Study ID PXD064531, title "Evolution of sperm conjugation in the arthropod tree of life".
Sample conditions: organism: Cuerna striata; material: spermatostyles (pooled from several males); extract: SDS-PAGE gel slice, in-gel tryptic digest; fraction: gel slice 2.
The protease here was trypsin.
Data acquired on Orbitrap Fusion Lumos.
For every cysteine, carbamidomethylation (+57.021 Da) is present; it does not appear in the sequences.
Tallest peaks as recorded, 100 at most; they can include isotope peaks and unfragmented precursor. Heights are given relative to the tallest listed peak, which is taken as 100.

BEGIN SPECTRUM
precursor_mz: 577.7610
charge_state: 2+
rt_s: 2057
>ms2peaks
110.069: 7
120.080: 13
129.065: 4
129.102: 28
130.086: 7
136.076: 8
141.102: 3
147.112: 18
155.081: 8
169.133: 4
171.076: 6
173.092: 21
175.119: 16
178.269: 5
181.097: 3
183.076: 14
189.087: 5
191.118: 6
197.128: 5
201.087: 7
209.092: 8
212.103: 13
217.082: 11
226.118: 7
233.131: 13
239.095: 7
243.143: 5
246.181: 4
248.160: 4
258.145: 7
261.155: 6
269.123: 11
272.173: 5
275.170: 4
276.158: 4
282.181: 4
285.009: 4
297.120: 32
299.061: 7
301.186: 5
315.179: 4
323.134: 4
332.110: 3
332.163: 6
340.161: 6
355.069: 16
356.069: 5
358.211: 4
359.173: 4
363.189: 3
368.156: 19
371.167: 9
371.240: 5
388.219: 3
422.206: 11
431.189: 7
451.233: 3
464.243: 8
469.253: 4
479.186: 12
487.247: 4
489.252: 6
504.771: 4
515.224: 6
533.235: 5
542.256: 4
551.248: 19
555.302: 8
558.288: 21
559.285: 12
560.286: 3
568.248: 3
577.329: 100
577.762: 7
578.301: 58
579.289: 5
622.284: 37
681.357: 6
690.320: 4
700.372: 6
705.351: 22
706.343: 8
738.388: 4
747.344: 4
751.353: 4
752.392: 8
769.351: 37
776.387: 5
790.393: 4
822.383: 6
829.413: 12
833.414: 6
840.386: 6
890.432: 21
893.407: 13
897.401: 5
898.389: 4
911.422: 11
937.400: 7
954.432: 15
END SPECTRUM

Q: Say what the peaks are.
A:
120.080 immonium F
129.102 y1-18
130.086 y1-17
147.112 y1
173.092 a2
183.076 b2-18
201.087 b2
258.145 y2-17
275.170 y2
297.120 b4-18
368.156 b5-18
422.206 y3
487.247 y4-64
515.224 b6-18
533.235 b6
551.248 y4
558.288 y5-64
577.762 p^2+
622.284 y5
705.351 y6-64
751.353 y6-18
769.351 y6
776.387 y7-64
822.383 y7-18
833.414 y8-64
840.386 y7
890.432 y9-64
897.401 y8
937.400 y9-17
954.432 y9

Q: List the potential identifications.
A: EAGGAFAEM[Oxidation]QK [0.99]

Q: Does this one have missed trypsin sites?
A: No, none.

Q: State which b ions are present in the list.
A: b2 and b6.

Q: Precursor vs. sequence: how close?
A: Against the calculated m/z of 577.7610, the error is +0.1 ppm.